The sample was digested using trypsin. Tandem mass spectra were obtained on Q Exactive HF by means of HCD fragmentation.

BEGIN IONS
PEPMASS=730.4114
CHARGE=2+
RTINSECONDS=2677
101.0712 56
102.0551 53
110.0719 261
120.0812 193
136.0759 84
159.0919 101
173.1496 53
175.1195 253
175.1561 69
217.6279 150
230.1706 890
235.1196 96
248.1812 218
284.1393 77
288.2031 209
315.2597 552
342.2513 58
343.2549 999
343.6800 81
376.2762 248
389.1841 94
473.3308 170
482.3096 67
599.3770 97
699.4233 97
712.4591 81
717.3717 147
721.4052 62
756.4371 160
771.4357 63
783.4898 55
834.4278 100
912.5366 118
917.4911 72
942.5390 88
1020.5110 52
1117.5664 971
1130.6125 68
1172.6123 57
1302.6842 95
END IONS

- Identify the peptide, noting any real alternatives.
  (+229.16)-IPWTAASSELR (prob. 99%)

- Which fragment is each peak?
  imm E (102.0551); imm W (159.0919); y1+ (175.1195); intact tag (230.1706); int. PW (284.1393); y2+ (288.2031); a1+ (315.2597); b1+ (343.2549); prec-H2O++ (721.4052); y8+ (834.4278); y9+ (1020.5110); y10+ (1117.5664); b9+ (1172.6123)

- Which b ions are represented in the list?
  b1 and b9.

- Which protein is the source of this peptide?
  SRA stem-loop-interacting RNA-binding protein, mitochondrial (Slirp, D4A4W6), residues 71 to 81 (not unique: other genes encoding it, 1).